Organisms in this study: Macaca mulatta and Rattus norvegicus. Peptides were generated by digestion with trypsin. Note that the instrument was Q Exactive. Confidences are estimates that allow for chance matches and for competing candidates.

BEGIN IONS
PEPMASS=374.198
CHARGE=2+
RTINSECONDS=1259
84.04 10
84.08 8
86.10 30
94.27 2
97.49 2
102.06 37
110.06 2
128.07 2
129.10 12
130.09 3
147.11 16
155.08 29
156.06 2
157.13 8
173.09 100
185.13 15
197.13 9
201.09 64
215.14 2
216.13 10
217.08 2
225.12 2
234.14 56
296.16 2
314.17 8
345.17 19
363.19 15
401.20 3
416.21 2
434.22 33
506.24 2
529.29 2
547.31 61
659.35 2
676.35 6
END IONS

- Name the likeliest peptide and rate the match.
  - AELAESK 99%

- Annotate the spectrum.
  - y1, 147.11
- y2, 234.14
- y3, 363.19
- y4, 434.22
- y5, 547.31
- y6, 676.35
- b2, 201.09
- b3, 314.17
- y1-H2O, 129.10
- y1-NH3, 130.09
- y2-H2O, 216.13
- y3-H2O, 345.17
- y4-H2O, 416.21
- y5-H2O, 529.29
- b3-H2O, 296.16
- a2, 173.09
- internal LA-CO, 157.13
- internal LA, 185.13
- internal ES, 217.08
- internal LAES, 401.20
- imm(E-H2O), 84.04
- imm(K-NH3), 84.08
- imm(L/I), 86.10
- imm(E), 102.06

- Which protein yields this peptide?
  Tropomyosin 3 (TPM3, F7GS35, Macaca mulatta), residues 184 to 190; it is shared, with other genes numbering 5.

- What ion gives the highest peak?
  What appears at m/z 173.09 is a2, namely the first 2 residues (AE), charge 1+, minus CO.